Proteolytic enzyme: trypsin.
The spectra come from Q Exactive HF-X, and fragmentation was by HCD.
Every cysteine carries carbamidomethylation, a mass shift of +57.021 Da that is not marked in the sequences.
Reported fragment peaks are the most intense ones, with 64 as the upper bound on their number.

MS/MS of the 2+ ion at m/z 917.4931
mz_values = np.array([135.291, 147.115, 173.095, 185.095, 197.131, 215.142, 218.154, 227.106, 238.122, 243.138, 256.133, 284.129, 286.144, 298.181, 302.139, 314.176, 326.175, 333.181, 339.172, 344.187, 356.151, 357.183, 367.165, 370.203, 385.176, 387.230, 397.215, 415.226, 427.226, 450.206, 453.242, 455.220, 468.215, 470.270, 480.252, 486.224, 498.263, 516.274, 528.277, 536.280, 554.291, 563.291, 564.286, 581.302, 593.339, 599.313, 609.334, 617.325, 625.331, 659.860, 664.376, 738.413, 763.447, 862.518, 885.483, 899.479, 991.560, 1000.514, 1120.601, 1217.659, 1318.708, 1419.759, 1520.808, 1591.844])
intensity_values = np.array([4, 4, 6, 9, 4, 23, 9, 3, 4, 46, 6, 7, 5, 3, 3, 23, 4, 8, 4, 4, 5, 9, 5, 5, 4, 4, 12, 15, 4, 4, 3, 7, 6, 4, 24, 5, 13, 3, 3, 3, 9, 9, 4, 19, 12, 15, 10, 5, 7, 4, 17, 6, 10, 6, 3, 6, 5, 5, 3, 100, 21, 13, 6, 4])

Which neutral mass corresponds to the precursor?
1832.972 Da, the result of (m/z minus 1.00728) times 2.

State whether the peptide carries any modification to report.
None.

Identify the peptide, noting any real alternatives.
LEATTTPEEVVALFDAK
Confidence: almost certain

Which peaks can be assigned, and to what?
147.12 y1 +K, 218.15 y2 +A, 333.18 y3 +D, 480.25 y4 +F, 593.34 y5 +L, 664.38 y6 +A, 763.45 y7 +V, 862.52 y8 +V, 991.56 y9 +E, 1120.60 y10 +E, 1217.66 y11 +P, 609.33 y11^2, 1318.71 y12 +T, 659.86 y12^2, 1419.76 y13 +T, 1520.81 y14 +T, 1591.84 y15 +A, 243.14 b2 +LE, 314.18 b3 +A, 415.23 b4 +T, 516.27 b5 +T, 617.33 b6 +T, 397.22 b4-H2O, 498.26 b5-H2O, 599.31 b6-H2O, 215.14 a2, 387.23 a4, 173.10 int(AT), 227.11 int(PE), 284.13 int(EAT-H2O), 302.14 int(EAT), 356.15 int(PEE), 455.22 int(PEEV), 554.29 int(PEEVV), 625.33 int(PEEVVA)